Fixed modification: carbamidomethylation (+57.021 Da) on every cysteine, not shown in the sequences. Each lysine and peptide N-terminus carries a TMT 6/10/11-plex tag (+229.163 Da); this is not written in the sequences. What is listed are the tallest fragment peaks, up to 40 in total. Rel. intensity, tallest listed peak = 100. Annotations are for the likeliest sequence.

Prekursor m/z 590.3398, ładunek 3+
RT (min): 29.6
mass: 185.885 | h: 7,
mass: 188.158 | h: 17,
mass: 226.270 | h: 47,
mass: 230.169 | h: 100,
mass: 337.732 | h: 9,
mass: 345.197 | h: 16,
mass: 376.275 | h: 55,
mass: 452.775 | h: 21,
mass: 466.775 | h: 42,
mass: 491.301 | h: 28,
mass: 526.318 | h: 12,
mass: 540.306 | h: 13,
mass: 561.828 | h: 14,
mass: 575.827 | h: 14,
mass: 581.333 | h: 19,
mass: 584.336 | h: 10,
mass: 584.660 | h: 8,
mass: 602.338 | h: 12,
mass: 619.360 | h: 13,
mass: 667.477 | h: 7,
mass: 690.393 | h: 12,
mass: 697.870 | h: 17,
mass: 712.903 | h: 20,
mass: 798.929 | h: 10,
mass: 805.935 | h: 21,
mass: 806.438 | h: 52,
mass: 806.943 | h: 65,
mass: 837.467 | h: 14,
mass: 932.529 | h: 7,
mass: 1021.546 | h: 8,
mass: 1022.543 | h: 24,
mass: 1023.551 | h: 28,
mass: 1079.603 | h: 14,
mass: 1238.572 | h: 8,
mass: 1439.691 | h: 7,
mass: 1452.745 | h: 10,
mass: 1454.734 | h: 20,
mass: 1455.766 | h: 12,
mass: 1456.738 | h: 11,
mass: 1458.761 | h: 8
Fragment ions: {"230.169": "whole tag", "345.197": "b1", "376.275": "y1", "466.775": "b4^2", "491.301": "y2", "540.306": "b5^2", "575.827": "b6^2", "584.336": "precursor-H2O^3", "584.660": "precursor-NH3^3", "602.338": "y3-NH3", "619.360": "y3", "690.393": "y4", "712.903": "y8^2", "837.467": "y5", "932.529": "b4", "1079.603": "b5"}
ID: DKTEFAQDK
Estimated probability: 99%
Lower-ranked matches: none
Precursor mass error: +0.0 ppm
Stretches of unproven order: K2-E4

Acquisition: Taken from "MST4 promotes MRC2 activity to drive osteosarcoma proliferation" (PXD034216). The sample was prepared from Homo sapiens. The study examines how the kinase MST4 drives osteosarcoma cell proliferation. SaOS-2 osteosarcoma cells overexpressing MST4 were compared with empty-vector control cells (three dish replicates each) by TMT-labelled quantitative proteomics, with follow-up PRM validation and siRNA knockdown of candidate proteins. The protein sample was treated with trypsin for digestion. MS2 spectra: HCD, acquired on Orbitrap Fusion.